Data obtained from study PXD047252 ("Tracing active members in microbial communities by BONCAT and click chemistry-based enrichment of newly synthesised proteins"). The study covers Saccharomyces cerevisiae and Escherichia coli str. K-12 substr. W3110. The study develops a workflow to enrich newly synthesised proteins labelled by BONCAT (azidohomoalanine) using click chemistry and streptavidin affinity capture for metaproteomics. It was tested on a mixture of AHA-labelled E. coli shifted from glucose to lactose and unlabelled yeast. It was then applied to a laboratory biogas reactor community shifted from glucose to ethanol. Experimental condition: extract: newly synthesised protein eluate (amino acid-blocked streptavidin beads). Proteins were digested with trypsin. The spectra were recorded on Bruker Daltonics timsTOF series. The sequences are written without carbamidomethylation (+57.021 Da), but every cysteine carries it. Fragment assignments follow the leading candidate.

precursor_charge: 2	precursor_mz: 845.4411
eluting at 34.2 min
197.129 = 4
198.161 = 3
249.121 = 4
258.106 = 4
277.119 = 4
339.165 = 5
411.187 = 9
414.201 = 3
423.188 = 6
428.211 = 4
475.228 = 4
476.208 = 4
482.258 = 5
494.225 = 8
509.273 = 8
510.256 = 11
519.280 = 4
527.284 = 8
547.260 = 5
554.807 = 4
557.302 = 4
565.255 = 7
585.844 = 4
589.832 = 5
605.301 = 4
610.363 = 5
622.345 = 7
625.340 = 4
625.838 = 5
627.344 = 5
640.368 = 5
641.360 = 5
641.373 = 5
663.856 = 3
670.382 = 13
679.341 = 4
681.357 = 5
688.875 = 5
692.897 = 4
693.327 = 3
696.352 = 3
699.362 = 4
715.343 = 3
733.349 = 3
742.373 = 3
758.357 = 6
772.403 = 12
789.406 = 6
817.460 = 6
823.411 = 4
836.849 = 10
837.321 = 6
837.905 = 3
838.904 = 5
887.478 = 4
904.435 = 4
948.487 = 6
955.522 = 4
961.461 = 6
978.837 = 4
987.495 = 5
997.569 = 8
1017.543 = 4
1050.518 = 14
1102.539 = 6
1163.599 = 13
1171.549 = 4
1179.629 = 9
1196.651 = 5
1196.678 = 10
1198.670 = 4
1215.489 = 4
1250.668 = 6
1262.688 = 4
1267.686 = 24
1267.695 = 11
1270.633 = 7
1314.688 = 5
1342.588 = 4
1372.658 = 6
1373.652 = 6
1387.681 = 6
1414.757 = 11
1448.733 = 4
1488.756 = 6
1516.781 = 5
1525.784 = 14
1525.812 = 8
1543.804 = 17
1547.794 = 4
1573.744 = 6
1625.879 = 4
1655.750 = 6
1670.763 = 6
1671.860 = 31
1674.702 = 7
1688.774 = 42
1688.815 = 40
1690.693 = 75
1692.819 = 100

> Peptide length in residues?
It has 17 residues.

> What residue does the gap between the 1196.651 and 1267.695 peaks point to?
For a gap of 71.044, the match is alanine (A), with residue mass 71.037.

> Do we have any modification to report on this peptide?
None.

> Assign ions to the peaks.
423.188 y(4)
494.225 y(5) +A
565.255 y(6) +A
693.327 y(8) +GA
1050.518 y(11) +KTQ
1163.599 y(12) +L
1262.688 y(13) +V
1448.733 y(15) +DA
428.211 b(4)
527.284 b(5) +V
640.368 b(6) +L
997.569 b(9) +KTQ
1196.651 b(12) +GAA
1267.695 b(13) +A
1414.757 b(14) +F
1543.804 b(15) +E
772.403 b(15)^2+
258.106 y(3)-18
476.208 y(5)-18
547.260 y(6)-18
339.165 b(3)-18
411.187 b(4)-17
509.273 b(5)-18
510.256 b(5)-17
622.345 b(6)-18
519.280 b(10)-17^2+
554.807 b(11)-17^2+
1179.629 b(12)-17
589.832 b(12)-18^2+
1250.668 b(13)-17
625.340 b(13)-18^2+
625.838 b(13)-17^2+
699.362 b(14)-17^2+
1525.812 b(15)-18

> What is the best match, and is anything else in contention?
QIDAVLKTQGAAAFEGA
How sure: 99%

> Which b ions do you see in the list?
b4, b5, b6, b9, b12, b13, b14 and b15.

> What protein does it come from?
Triosephosphate isomerase (tpiA, P0A860, Escherichia coli), residues 146 to 162.

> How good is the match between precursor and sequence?
The mass error is -3.4 ppm, as the calculated m/z is 845.4440.